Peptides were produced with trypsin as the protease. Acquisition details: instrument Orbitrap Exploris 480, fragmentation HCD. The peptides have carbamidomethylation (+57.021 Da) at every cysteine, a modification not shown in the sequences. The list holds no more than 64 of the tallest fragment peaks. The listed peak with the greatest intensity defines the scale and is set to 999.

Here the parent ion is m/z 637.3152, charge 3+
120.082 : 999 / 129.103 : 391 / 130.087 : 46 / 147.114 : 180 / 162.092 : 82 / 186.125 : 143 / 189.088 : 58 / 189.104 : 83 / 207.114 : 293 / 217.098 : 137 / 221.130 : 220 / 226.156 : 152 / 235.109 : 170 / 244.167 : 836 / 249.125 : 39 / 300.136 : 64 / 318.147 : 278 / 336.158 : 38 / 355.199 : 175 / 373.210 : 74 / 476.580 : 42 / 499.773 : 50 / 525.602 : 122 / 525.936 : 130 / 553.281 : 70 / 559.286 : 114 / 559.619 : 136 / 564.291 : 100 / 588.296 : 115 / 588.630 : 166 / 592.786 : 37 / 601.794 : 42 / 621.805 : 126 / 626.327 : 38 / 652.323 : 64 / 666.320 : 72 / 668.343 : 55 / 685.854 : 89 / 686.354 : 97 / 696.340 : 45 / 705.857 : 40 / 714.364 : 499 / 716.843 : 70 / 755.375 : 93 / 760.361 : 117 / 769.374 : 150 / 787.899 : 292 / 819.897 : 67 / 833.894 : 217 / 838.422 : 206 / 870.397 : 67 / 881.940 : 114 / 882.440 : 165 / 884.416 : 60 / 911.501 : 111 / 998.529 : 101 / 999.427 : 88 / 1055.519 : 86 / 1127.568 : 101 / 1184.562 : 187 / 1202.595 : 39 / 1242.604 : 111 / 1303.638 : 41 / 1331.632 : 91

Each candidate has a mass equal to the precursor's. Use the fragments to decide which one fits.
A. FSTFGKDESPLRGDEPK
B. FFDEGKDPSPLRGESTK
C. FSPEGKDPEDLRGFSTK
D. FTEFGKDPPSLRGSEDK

A fits best.

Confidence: almost certain
Ions assigned:
Imm-F: 120.082
y1-18: 129.103
y1-17: 130.087
y1: 147.114
int(GK): 186.125
int(ST): 189.088
a2: 207.114
b2-18: 217.098
int(TF-28): 221.130
y2-18: 226.156
b2: 235.109
y2: 244.167
int(TF): 249.125
b3-18: 318.147
b3: 336.158
y3-18: 355.199
y3: 373.210
y9(2+): 499.773
y14(3+): 525.602
y14(3+) 13C: 525.936
y15(3+): 559.286
y15(3+) 13C: 559.619
y10(2+): 564.291
y16(3+): 588.296
y16(3+) 13C: 588.630
y11(2+): 621.805
b6: 668.343
y12(2+): 685.854
y12(2+) 13C: 686.354
y13-17(2+): 705.857
y13(2+): 714.364
b14-18(2+): 760.361
b14(2+): 769.374
y14(2+): 787.899
b15(2+): 833.894
y15(2+): 838.422
y16(2+): 881.940
y16(2+) 13C: 882.440
y8: 911.501
y9: 998.529
y10: 1127.568
y11: 1242.604